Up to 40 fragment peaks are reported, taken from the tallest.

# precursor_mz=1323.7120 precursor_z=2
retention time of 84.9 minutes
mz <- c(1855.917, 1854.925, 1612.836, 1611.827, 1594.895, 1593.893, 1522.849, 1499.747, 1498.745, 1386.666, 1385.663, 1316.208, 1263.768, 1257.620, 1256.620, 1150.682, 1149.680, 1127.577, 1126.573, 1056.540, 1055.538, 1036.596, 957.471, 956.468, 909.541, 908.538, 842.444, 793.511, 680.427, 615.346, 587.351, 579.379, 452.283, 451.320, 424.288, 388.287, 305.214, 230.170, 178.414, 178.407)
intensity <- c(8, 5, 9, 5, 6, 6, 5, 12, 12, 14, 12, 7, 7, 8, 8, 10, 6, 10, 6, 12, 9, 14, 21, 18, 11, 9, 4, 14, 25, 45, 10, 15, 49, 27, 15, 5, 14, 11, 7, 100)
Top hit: [TMTpro]-FYPEDVAEELIQDITQK[TMTpro]
Est. probability: 0.99
Other contenders: none close
Modifications: a TMTpro tag on the N-terminus and a TMTpro tag on K17 | Theoretical neutral mass: 2645.4085 Da | Error: +0.3 ppm | Bond coverage: 12 of 16 | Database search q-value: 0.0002 | From protein: Ezrin (EZR, P15311) | Location: 84-100 | Protein's organism: Homo sapiens | Neutral mass: 2645.409 Da | Residues whose order the peaks leave open: P3-D5, E8-L10
Marked peaks: b1 at 452.283 | b2 at 615.346 | y1 at 451.320 | y3 at 680.427 | b5+i at 957.471 | b5 at 956.468 | a1 at 424.288 | y2 at 579.379 | y4 at 793.511 | y6 at 1036.596 | cleaved tag at 305.214 | b6+i at 1056.540 | a2 at 587.351 | b6 at 1055.538 | y5 at 908.538 | b7 at 1126.573 | y7 at 1149.680

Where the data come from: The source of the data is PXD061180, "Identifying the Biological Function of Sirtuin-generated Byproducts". The biological material was derived from Homo sapiens. Proteolysis was carried out with trypsin. The instrument in this experiment was Orbitrap Fusion Lumos; ions were fragmented by HCD.